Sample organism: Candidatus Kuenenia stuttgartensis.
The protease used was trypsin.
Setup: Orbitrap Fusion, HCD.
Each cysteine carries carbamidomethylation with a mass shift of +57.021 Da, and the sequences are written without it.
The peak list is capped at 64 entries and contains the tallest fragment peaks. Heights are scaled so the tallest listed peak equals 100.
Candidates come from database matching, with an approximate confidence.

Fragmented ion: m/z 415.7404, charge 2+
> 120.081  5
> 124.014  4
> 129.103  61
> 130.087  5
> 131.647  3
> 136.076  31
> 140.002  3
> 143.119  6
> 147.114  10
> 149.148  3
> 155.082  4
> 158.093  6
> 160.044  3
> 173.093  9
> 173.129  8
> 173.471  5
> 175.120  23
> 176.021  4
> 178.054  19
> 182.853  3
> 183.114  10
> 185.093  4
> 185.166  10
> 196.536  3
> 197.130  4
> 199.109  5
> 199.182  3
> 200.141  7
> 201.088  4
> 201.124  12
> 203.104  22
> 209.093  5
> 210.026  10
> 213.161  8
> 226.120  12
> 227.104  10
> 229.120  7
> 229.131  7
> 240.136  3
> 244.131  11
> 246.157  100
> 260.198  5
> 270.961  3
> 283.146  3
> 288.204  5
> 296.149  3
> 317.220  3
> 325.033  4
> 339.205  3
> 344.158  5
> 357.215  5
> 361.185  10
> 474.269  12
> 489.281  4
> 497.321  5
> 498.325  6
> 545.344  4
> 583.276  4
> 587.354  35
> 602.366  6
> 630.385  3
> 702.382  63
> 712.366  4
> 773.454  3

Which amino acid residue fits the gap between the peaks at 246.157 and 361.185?
The spacing comes out at 115.028. That corresponds to aspartate (D), residue mass 115.027.

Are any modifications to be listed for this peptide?
No.

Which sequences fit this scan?
KDLLDAR (confident)

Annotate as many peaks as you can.
y1: 175.12
y2: 246.16
y3: 361.19
y4: 474.27
y5: 587.35
y6: 702.38
b2: 244.13
b3: 357.22
y1-NH3: 158.09
y2-NH3: 229.13
y3-NH3: 344.16
b2-H2O: 226.12
b2-NH3: 227.10
b3-H2O: 339.21
int DL-CO: 201.12
int DL: 229.12

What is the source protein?
Threonine synthase (KsCSTR_15440, Q1Q1K9, Kuenenia stuttgartiensis), residues 51 to 57.

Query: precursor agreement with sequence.
m/z calculated: 415.7402. Resulting error: +0.6 ppm.

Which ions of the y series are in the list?
y1, y2, y3, y4, y5 and y6.